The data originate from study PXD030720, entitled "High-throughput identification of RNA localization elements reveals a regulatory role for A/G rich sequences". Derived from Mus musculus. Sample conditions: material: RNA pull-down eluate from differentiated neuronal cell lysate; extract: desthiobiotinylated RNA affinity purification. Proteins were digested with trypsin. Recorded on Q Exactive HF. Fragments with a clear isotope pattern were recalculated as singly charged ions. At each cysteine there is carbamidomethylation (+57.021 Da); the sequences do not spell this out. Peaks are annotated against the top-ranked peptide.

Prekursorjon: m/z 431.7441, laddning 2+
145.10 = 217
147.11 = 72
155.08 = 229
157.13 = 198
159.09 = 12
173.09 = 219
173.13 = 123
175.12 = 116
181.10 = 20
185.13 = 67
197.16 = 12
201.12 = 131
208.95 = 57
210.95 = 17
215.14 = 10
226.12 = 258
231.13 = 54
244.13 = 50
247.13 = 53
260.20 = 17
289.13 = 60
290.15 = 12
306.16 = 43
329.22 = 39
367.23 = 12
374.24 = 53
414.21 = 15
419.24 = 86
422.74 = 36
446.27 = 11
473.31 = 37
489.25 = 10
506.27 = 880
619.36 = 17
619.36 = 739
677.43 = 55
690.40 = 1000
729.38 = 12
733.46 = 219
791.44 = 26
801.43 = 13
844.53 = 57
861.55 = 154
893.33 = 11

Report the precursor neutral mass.
861.474 Da, the result of (m/z minus 1.00728) times 2.

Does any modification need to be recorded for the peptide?
No reportable modification.

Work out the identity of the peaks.
175.12 y1 +R | 306.16 y2 +M | 419.24 y3 +L | 506.27 y4 +S | 619.36 y5 +I | 690.40 y6 +A | 791.44 y7 +T | 173.09 b2 +AT | 244.13 b3 +A | 289.13 y2-NH3 | 489.25 y4-NH3 | 155.08 b2-H2O | 226.12 b3-H2O | 145.10 a2 | 422.74 prec-H2O²⁺ | 157.13 internal-AI-CO | 173.13 internal-IS-CO | 185.13 internal-AI | 201.12 internal-IS

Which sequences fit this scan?
- ATAISLMR, probability 0.99

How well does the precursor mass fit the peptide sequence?
Theoretical m/z 431.7444; mass error -0.7 ppm.

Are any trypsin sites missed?
Missed sites: 0.

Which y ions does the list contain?
y1, y2, y3, y4, y5, y6 and y7.

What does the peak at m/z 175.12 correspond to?
m/z 175.12 is assigned as y1, that is, the last residue (R), charge 1+.